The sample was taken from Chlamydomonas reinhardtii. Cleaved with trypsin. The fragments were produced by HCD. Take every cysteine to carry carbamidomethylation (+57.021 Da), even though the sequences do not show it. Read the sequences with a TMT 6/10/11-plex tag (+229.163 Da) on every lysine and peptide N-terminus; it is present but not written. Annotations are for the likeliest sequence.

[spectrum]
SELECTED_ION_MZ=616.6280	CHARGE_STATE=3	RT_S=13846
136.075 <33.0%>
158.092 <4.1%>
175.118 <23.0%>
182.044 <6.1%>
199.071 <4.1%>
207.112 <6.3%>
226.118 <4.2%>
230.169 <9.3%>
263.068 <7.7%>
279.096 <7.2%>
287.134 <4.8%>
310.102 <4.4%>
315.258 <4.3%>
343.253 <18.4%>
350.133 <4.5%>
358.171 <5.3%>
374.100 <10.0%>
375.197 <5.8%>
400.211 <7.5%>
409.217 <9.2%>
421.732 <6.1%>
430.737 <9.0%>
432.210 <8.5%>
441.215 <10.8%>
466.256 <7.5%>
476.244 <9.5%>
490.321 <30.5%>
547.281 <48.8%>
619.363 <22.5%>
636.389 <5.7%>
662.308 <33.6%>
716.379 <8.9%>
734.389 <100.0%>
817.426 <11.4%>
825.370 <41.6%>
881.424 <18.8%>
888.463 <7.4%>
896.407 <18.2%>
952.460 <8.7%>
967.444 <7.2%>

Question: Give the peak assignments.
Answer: 175.12 (y1) | 375.20 (y3) | 476.24 (y4) | 547.28 (y5) | 662.31 (y6) | 825.37 (y7) | 896.41 (y8) | 967.44 (y9) | 343.25 (b1) | 490.32 (b2) | 619.36 (b3) | 734.39 (b4) | 881.42 (b5) | 952.46 (b6) | 158.09 (y1-NH3) | 287.13 (y2-NH3) | 358.17 (y3-NH3) | 716.38 (b4-H2O) | 817.43 (b5-CH4SO) | 888.46 (b6-CH4SO) | 315.26 (a1) | 263.07 (int. DM[Oxidation]) | 279.10 (int. YD) | 350.13 (int. AYD) | 136.08 (Y immonium) | 230.17 (whole tag)

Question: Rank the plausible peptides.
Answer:
  LFEDM[Oxidation]AAYDATAER [99%]